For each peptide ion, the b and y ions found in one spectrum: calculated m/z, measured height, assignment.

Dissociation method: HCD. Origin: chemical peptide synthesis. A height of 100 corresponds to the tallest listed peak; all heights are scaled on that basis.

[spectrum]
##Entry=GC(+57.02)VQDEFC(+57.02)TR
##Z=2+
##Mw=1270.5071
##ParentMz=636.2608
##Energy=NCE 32
| m/z | abundance | ion |
| :-: | :-: | :-: |
| 175.119 | 10.0 | y1 |
| 218.059 | 92.0 | b2 |
| 276.167 | 10.0 | y2 |
| 317.128 | 19.0 | b3 |
| 436.197 | 18.0 | y3 |
| 445.186 | 2.0 | b4 |
| 478.201 | 3.0 | y7^2 |
| 527.735 | 3.0 | y8^2 |
| 560.213 | 1.0 | b5 |
| 583.266 | 31.0 | y4 |
| 712.308 | 41.0 | y5 |
| 827.335 | 92.0 | y6 |
| 955.394 | 100.0 | y7 |
| 1054.462 | 55.0 | y8 |

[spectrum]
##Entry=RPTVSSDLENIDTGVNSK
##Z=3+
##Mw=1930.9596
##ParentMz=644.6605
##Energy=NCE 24
| m/z | abundance | ion |
| :-: | :-: | :-: |
| 147.113 | 8.0 | y1 |
| 234.145 | 6.0 | y2 |
| 303.166 | 2.0 | y6^2 |
| 348.188 | 14.0 | y3 |
| 372.188 | 6.0 | b7^2 |
| 417.222 | 8.0 | y8^2 |
| 428.730 | 9.0 | b8^2 |
| 447.256 | 5.0 | y4 |
| 454.277 | 9.0 | b4 |
| 474.243 | 3.0 | y9^2 |
| 493.251 | 28.0 | b9^2 |
| 504.278 | 17.0 | y5 |
| 538.765 | 2.0 | y10^2 |
| 541.309 | 6.0 | b5 |
| 550.273 | 41.0 | b10^2 |
| 605.325 | 27.0 | y6 |
| 606.815 | 16.0 | b11^2 |
| 628.341 | 6.0 | b6 |
| 664.328 | 3.0 | b12^2 |
| 714.852 | 5.0 | b13^2 |
| 720.352 | 100.0 | y7 |
| 743.368 | 45.0 | b7 |
| 833.436 | 19.0 | y8 |
| 856.452 | 38.0 | b8 |
| 947.479 | 24.0 | y9 |
| 985.495 | 28.0 | b9 |
| 1076.522 | 4.0 | y10 |
| 1099.538 | 35.0 | b10 |
| 1327.649 | 2.0 | b12 |

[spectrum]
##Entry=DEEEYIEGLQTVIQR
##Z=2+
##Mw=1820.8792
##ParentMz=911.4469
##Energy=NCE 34
| m/z | abundance | ion |
| :-: | :-: | :-: |
| 175.119 | 23.0 | y1 |
| 245.077 | 72.0 | b2 |
| 303.178 | 25.0 | y2 |
| 374.119 | 59.0 | b3 |
| 416.262 | 48.0 | y3 |
| 503.162 | 63.0 | b4 |
| 515.330 | 18.0 | y4 |
| 616.378 | 29.0 | y5 |
| 666.225 | 23.0 | b5 |
| 744.436 | 41.0 | y6 |
| 779.309 | 6.0 | b6 |
| 857.520 | 16.0 | y7 |
| 908.352 | 2.0 | b7 |
| 914.542 | 97.0 | y8 |
| 965.373 | 3.0 | b8 |
| 1043.584 | 100.0 | y9 |
| 1078.458 | 1.0 | b9 |
| 1156.668 | 49.0 | y10 |
| 1319.732 | 20.0 | y11 |
| 1448.774 | 3.0 | y12 |

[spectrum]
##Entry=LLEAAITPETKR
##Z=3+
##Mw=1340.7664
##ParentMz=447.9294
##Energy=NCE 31
| m/z | abundance | ion |
| :-: | :-: | :-: |
| 175.119 | 11.0 | y1 |
| 227.175 | 23.0 | b2 |
| 303.214 | 1.0 | y2 |
| 315.682 | 32.0 | y5^2 |
| 356.218 | 3.0 | b3 |
| 366.206 | 21.0 | y6^2 |
| 404.262 | 9.0 | y3 |
| 422.748 | 4.0 | y7^2 |
| 427.255 | 2.0 | b4 |
| 458.267 | 11.0 | y8^2 |
| 493.785 | 13.0 | y9^2 |
| 498.292 | 5.0 | b5 |
| 533.304 | 7.0 | y4 |
| 558.306 | 15.0 | y10^2 |
| 614.848 | 10.0 | y11^2 |
| 630.357 | 100.0 | y5 |
| 731.405 | 65.0 | y6 |
| 844.489 | 19.0 | y7 |
| 915.526 | 13.0 | y8 |
| 986.563 | 6.0 | y9 |

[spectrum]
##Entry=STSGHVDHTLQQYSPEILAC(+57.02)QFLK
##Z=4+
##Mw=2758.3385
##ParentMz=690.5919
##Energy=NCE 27
| m/z | abundance | ion |
| :-: | :-: | :-: |
| 147.113 | 16.4 | y1 |
| 260.197 | 5.5 | y2 |
| 268.166 | 3.6 | y4^2 |
| 348.181 | 5.5 | y5^2 |
| 383.699 | 7.3 | y6^2 |
| 407.265 | 7.3 | y3 |
| 440.241 | 12.7 | y7^2 |
| 496.784 | 3.6 | y8^2 |
| 514.571 | 7.3 | b14^3 |
| 535.324 | 7.3 | y4 |
| 582.276 | 7.3 | b11^2 |
| 589.936 | 1.8 | b16^3 |
| 609.831 | 16.4 | y10^2 |
| 627.631 | 3.6 | b17^3 |
| 646.305 | 29.1 | b12^2 |
| 653.347 | 1.8 | y11^2 |
| 665.325 | 5.5 | b18^3 |
| 689.004 | 3.6 | b19^3 |
| 695.354 | 43.6 | y5 |
| 727.837 | 25.5 | b13^2 |
| 766.392 | 87.3 | y6 |
| 771.353 | 67.3 | b14^2 |
| 819.879 | 5.5 | b15^2 |
| 879.476 | 50.9 | y7 |
| 884.400 | 100.0 | b16^2 |
| 940.942 | 43.6 | b17^2 |
| 992.560 | 16.4 | y8 |
| 997.484 | 7.3 | b18^2 |
| 1033.003 | 5.5 | b19^2 |
| 1035.485 | 3.6 | b10 |
| 1121.602 | 5.5 | y9 |
| 1163.544 | 7.3 | b11 |
| 1218.655 | 5.5 | y10 |
| 1291.603 | 3.6 | b12 |
| 1454.666 | 3.6 | b13 |
| 1541.698 | 5.5 | b14 |

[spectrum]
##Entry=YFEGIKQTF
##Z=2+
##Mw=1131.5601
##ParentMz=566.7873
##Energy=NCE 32
| m/z | abundance | ion |
| :-: | :-: | :-: |
| 166.086 | 100.0 | y1 |
| 267.134 | 24.0 | y2 |
| 311.139 | 57.0 | b2 |
| 440.182 | 9.0 | b3 |
| 497.203 | 13.0 | b4 |
| 523.287 | 54.0 | y4 |
| 693.393 | 26.0 | y6 |
| 822.436 | 33.0 | y7 |
| 866.441 | 17.0 | b7 |
| 967.488 | 12.0 | b8 |
| 969.504 | 19.0 | y8 |

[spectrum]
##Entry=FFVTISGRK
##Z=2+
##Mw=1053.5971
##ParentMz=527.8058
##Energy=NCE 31
| m/z | abundance | ion |
| :-: | :-: | :-: |
| 147.113 | 3.0 | y1 |
| 280.679 | 3.0 | y5^2 |
| 295.144 | 79.0 | b2 |
| 331.203 | 6.0 | y6^2 |
| 360.235 | 7.0 | y3 |
| 380.737 | 24.0 | y7^2 |
| 394.213 | 9.0 | b3 |
| 447.267 | 32.0 | y4 |
| 454.272 | 15.0 | y8^2 |
| 495.260 | 5.0 | b4 |
| 560.352 | 34.0 | y5 |
| 661.399 | 100.0 | y6 |
| 760.468 | 96.0 | y7 |
| 907.536 | 8.0 | y8 |

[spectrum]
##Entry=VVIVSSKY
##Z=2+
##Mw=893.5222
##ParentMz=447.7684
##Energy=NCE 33
| m/z | abundance | ion |
| :-: | :-: | :-: |
| 182.081 | 7.0 | y1 |
| 199.144 | 100.0 | b2 |
| 310.176 | 48.0 | y2 |
| 312.228 | 16.0 | b3 |
| 348.700 | 1.0 | y6^2 |
| 397.208 | 29.0 | y3 |
| 484.240 | 82.0 | y4 |
| 583.309 | 56.0 | y5 |
| 696.393 | 59.0 | y6 |
| 795.461 | 9.0 | y7 |

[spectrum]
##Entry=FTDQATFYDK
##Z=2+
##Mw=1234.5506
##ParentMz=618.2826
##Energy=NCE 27
| m/z | abundance | ion |
| :-: | :-: | :-: |
| 147.113 | 18.0 | y1 |
| 249.123 | 30.0 | b2 |
| 262.140 | 14.0 | y2 |
| 364.150 | 6.0 | b3 |
| 425.203 | 15.0 | y3 |
| 492.209 | 5.0 | b4 |
| 544.748 | 3.0 | y9^2 |
| 563.246 | 5.0 | b5 |
| 572.271 | 15.0 | y4 |
| 673.319 | 24.0 | y5 |
| 744.356 | 40.0 | y6 |
| 872.415 | 18.0 | y7 |
| 987.442 | 100.0 | y8 |
| 1088.490 | 31.0 | y9 |

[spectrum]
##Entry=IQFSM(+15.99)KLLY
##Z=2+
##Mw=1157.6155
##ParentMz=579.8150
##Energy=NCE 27
| m/z | abundance | ion |
| :-: | :-: | :-: |
| 182.081 | 76.0 | y1 |
| 242.150 | 92.0 | b2 |
| 295.165 | 27.0 | y2 |
| 376.194 | 7.0 | b6^2 |
| 389.218 | 9.0 | b3 |
| 432.736 | 26.0 | b7^2 |
| 459.244 | 4.0 | y7^2 |
| 476.250 | 5.0 | b4 |
| 489.278 | 16.0 | b8^2 |
| 523.273 | 8.0 | y8^2 |
| 536.344 | 4.0 | y4 |
| 683.380 | 5.0 | y5 |
| 751.381 | 14.0 | b6 |
| 770.412 | 25.0 | y6 |
| 864.465 | 55.0 | b7 |
| 917.480 | 100.0 | y7 |
| 977.549 | 32.0 | b8 |
| 1045.539 | 6.0 | y8 |

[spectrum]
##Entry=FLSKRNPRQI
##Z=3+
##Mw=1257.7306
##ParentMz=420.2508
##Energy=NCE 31
| m/z | abundance | ion |
| :-: | :-: | :-: |
| 261.160 | 2.0 | b2 |
| 392.233 | 1.0 | y6^2 |
| 456.280 | 4.0 | y7^2 |
| 499.796 | 100.0 | y8^2 |
| 500.296 | 49.0 | b8^2 |
| 513.314 | 5.0 | y4 |
| 556.338 | 54.0 | y9^2 |
| 627.357 | 4.0 | y5 |

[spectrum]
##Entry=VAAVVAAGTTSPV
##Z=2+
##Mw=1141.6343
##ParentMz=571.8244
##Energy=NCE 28
| m/z | abundance | ion |
| :-: | :-: | :-: |
| 118.086 | 3.0 | y1 |
| 171.113 | 8.0 | b2 |
| 215.139 | 100.0 | y2 |
| 242.150 | 15.0 | b3 |
| 302.171 | 10.0 | y3 |
| 341.218 | 18.0 | b4 |
| 440.287 | 7.0 | b5 |
| 511.324 | 7.0 | b6 |
| 561.288 | 5.0 | y6 |
| 582.361 | 7.0 | b7 |
| 632.325 | 3.0 | y7 |
| 639.382 | 3.0 | b8 |
| 703.362 | 5.0 | y8 |
| 740.430 | 5.0 | b9 |
| 802.430 | 3.0 | y9 |

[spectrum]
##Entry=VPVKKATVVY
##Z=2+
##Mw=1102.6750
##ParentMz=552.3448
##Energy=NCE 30
| m/z | abundance | ion |
| :-: | :-: | :-: |
| 182.081 | 17.0 | y1 |
| 197.128 | 16.0 | b2 |
| 281.150 | 20.0 | y2 |
| 296.197 | 3.0 | b3 |
| 362.739 | 16.0 | b7^2 |
| 412.274 | 100.0 | b8^2 |
| 424.292 | 1.0 | b4 |
| 454.284 | 2.0 | y8^2 |
| 461.808 | 35.0 | b9^2 |
| 502.811 | 66.0 | y9^2 |
| 552.303 | 63.0 | y5 |
| 623.424 | 2.0 | b6 |
| 680.398 | 3.0 | y6 |
| 724.472 | 10.0 | b7 |
| 808.493 | 7.0 | y7 |
| 823.540 | 30.0 | b8 |
| 907.561 | 9.0 | y8 |
| 922.608 | 7.0 | b9 |

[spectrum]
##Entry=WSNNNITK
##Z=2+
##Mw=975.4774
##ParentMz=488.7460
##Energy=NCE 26
| m/z | abundance | ion |
| :-: | :-: | :-: |
| 147.113 | 25.2 | y1 |
| 248.160 | 36.4 | y2 |
| 274.119 | 10.1 | b2 |
| 361.245 | 8.1 | y3 |
| 475.287 | 6.1 | y4 |
| 589.330 | 14.1 | y5 |
| 616.247 | 3.0 | b5 |
| 703.373 | 56.5 | y6 |
| 729.331 | 2.0 | b6 |
| 790.405 | 100.0 | y7 |